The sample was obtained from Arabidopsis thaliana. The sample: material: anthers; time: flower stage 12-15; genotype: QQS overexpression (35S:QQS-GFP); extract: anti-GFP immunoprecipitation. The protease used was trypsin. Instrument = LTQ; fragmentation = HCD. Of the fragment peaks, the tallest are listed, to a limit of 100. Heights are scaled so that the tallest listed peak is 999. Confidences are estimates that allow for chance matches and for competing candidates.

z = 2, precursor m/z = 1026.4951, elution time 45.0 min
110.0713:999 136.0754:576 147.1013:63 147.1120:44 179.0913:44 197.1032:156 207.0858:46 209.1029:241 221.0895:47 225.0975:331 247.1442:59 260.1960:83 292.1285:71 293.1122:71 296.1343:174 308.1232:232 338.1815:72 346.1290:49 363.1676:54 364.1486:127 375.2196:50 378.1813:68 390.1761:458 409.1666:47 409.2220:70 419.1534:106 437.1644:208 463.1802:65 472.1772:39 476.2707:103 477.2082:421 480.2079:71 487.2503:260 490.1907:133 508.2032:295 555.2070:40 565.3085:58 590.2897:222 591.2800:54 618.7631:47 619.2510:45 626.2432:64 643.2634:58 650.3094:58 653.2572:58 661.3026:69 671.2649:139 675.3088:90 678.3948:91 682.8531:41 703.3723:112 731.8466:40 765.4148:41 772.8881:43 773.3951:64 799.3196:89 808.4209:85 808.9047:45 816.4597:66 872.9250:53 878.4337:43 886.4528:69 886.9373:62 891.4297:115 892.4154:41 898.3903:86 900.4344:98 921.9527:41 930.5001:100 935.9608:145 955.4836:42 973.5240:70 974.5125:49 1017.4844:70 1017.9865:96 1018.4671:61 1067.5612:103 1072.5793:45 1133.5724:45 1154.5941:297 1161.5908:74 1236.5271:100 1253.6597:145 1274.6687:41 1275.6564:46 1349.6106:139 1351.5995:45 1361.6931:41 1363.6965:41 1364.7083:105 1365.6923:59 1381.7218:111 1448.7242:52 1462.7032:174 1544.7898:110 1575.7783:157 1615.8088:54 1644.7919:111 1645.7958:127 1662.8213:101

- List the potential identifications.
  SGYEAYQVSHNLLLSHAY
Estimated confidence: confident, 99%
Not ruled out: none found

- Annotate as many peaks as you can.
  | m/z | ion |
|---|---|
| 110.0713 | imm H |
| 136.0754 | imm Y |
| 197.1032 | int. SH-CO |
| 207.0858 | int. SH-H2O |
| 209.1029 | int. HA |
| 221.0895 | int. GY |
| 225.0975 | int. SH |
| 292.1285 | int. YQ |
| 293.1122 | int. YE |
| 296.1343 | int. SHA |
| 308.1232 | b3 |
| 338.1815 | int. LSH |
| 363.1676 | int. AYQ |
| 364.1486 | int. YEA |
| 390.1761 | y3 |
| 419.1534 | b4-H2O |
| 437.1644 | b4 |
| 477.2082 | y4 |
| 480.2079 | a5 |
| 490.1907 | b5-H2O |
| 508.2032 | b5 |
| 590.2897 | y5 |
| 618.7631 | b11^2 |
| 653.2572 | b6-H2O |
| 671.2649 | b6 |
| 675.3088 | b12^2 |
| 682.8531 | y12-NH3^2 |
| 703.3723 | y6 |
| 731.8466 | b13^2 |
| 772.8881 | y13^2 |
| 773.3951 | y13^2 M+1 |
| 799.3196 | b7 |
| 808.4209 | y14^2 |
| 816.4597 | y7 |
| 872.9250 | y15^2 |
| 891.4297 | b16-H2O^2 |
| 898.3903 | b8 |
| 900.4344 | b16^2 |
| 930.5001 | y8 |
| 935.9608 | b17^2 |
| 1017.4844 | precursor-H2O^2 |
| 1017.9865 | precursor-NH3^2 |
| 1067.5612 | y9 |
| 1154.5941 | y10 |
| 1236.5271 | b11 |
| 1253.6597 | y11 |
| 1349.6106 | b12 |
| 1363.6965 | y12-H2O |
| 1364.7083 | y12-NH3 |
| 1381.7218 | y12 |
| 1462.7032 | b13 |
| 1544.7898 | y13 |
| 1575.7783 | b14 |
| 1615.8088 | y14 |
| 1644.7919 | b15-H2O |
| 1645.7958 | b15-NH3 |
| 1662.8213 | b15 |

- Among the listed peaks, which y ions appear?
  y3, y4, y5, y6, y7, y8, y9, y10, y11, y12, y13, y14 and y15.